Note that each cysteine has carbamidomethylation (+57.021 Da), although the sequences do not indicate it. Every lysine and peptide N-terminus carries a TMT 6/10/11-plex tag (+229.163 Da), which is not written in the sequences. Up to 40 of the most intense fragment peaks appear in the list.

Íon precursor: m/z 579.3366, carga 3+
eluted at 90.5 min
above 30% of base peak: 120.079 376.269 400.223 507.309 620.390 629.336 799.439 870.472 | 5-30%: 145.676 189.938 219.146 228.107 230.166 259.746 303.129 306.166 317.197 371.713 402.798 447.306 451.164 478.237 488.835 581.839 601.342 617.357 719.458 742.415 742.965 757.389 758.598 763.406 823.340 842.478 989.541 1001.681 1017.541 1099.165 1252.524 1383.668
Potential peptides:
1. SPSQIGAFVLMK [very strong, 99%]
Molecular formula: C74[13C]8H136N16[15N]2O20S; Calculated monoisotopic mass: 1735.0108 Da; Precursor mass error: -13.1 ppm; Bond coverage: 9 of 11; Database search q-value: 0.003; Species: Mus musculus; Observed mass: 1734.988 Da
Assignments: Imm-F 120.079 | b4 629.336 | y3 620.390 | b7 870.472 | y2 507.309 | y1 376.269 | b6 799.439 | whole tag 230.166 | y4 719.458 | a7 842.478 | b1 317.197 | a4 601.342 | b5 742.415 | b8 1017.541 | a8 989.541

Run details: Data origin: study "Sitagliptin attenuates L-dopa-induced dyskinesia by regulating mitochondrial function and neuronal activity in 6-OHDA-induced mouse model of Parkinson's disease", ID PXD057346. organism=Mus musculus. The sample: run type: fraction series; material: striatum; mixed conditions: vehicle + L-dopa and sitagliptin + L-dopa; fraction: fraction 05. The proteins underwent trypsin digestion. Note that the data were acquired on Orbitrap Exploris 240 with HCD fragmentation.